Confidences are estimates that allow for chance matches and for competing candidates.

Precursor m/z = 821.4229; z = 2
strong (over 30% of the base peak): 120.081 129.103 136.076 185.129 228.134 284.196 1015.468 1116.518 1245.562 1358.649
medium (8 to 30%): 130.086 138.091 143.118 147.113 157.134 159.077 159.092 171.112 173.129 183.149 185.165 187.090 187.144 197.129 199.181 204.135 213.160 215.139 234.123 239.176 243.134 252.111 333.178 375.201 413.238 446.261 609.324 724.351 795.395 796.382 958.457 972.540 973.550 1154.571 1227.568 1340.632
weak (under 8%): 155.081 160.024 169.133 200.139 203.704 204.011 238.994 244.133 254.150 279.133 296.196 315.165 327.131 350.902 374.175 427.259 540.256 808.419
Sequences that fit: {"IAVLETGYADYLE(cam)K": "leaning"}
Measured neutral mass: 1640.831 Da
Explained peaks: 185.129 is b2+, 1116.518 is y9+, 284.196 is b3+, 1245.562 is y10+, 1015.468 is y8+, 1358.649 is y11+, 129.103 is y1-H2O+, 136.076 is Y immonium, 609.324 is y4+, 795.395 is y6+, 185.165 is internal-VL-CO, 147.113 is y1+, 243.134 is internal-LE, 143.118 is internal-AV-CO, 724.351 is y5+, 157.134 is a2+, 446.261 is y3+, 333.178 is y2+, 171.112 is internal-AV, 130.086 is y1-NH3+, 958.457 is y7+, 213.160 is internal-VL, 215.139 is internal-LE-CO, 1340.632 is y11-H2O+, 159.077 is internal-TG, 413.238 is internal-AVLE, 315.165 is y2-H2O+

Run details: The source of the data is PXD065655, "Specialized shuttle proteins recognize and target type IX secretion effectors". The sample derives from Flavobacterium johnsoniae. Sample details: strain: CJ1827 (streptomycin-resistant derivative of ATCC 17061); material: cell lysate; medium: Casitone Yeast Extract (CYE); extract: anti-GFP co-immunoprecipitation after DSSO cross-linking. Digestion protease: trypsin. Instrument = Q Exactive Plus. These are deconvoluted peaks, so an ion of higher charge, the precursor included, can appear at its 1+ m/z.